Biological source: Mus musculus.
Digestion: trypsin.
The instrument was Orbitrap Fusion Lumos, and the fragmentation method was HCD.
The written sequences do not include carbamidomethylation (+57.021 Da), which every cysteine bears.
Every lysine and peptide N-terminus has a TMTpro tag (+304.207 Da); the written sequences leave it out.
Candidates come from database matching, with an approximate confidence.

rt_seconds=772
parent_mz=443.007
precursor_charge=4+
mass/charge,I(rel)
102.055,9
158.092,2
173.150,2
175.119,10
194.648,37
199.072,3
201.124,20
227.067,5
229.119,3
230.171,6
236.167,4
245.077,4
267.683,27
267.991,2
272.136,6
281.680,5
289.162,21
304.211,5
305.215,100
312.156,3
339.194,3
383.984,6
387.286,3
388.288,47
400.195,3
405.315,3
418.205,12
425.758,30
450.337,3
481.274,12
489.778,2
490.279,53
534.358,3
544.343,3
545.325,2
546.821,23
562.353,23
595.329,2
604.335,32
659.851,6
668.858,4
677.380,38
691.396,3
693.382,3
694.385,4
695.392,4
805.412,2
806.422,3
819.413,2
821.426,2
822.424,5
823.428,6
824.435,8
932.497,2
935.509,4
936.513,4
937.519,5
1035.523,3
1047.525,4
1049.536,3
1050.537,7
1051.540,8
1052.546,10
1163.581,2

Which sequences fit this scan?
VASDLDRQEK
Confidence in the match: 99%
Next best: none

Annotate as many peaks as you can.
E immonium at 102.06 | y2-H2O++ at 281.68 | intact tag at 305.22 | DRQ internal at 400.20 | y5-H2O++ at 481.27 | y5++ at 490.28 | a3 at 534.36 | b3-H2O at 544.34 | y6++ at 546.82 | b3 at 562.35 | b8++ at 595.33 | y7++ at 604.34 | b9++ at 659.85 | b4 at 677.38 | y3-NH3 at 691.40

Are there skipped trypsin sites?
The chain stayed uncut after R7, which makes 1.